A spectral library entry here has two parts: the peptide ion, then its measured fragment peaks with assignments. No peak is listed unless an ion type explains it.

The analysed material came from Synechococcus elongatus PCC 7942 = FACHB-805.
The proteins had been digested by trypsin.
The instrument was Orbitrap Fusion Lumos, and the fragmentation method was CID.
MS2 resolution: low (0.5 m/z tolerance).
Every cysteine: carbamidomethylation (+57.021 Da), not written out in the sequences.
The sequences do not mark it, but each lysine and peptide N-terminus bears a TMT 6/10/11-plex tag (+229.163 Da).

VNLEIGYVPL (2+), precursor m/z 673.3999
229.1|33 "y2";328.2|5 "y3";798.5|3 "b5";855.5|5 "b6";856.6|2 "b6 isotope"
1018.6|13 "b7";1019.6|6 "b7 isotope";1117.6|100 "b8";1118.6|44 "b8 isotope"
Estimated confidence: very strong, 99%

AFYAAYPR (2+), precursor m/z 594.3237
255.1|32 "y2-NH3";301.2|35 "b1";448.3|31 "b2";506.4|18 "y4";577.3|18 "y5"
578.3|8 "y5 isotope";611.4|17 "b3";682.5|39 "b4";683.5|16 "b4 isotope";740.4|34 "y6"
741.3|11 "y6 isotope";753.4|86 "b5";754.4|35 "b5 isotope";887.4|66 "y7";916.5|100 "b6"
917.6|41 "b6 isotope"
Estimated confidence: very strong, 99%

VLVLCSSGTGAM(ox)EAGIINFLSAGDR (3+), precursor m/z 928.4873
505.2|56 "y5";506.2|19 "y5 isotope";541.5|23 "b3";654.5|17 "b4";765.5|25 "y7"
802.6|27 "b14-H2O^2";811.6|18 "b14^2";839.8|42 "b15^2";879.5|84 "y8";880.7|46 "y8 isotope"
887.6|23 "b16-H2O^2";896.5|60 "b16^2";901.5|35 "b6";992.5|64 "y9";993.6|27 "y9 isotope"
1083.7|90 "b19^2";1105.6|18 "y10";1122.1|19 "y22^2";1140.3|100 "b20^2";1146.7|19 "b9"
1162.7|42 "y11";1163.7|21 "y11 isotope";1184.1|22 "b21^2"
Estimated confidence: strong, 90%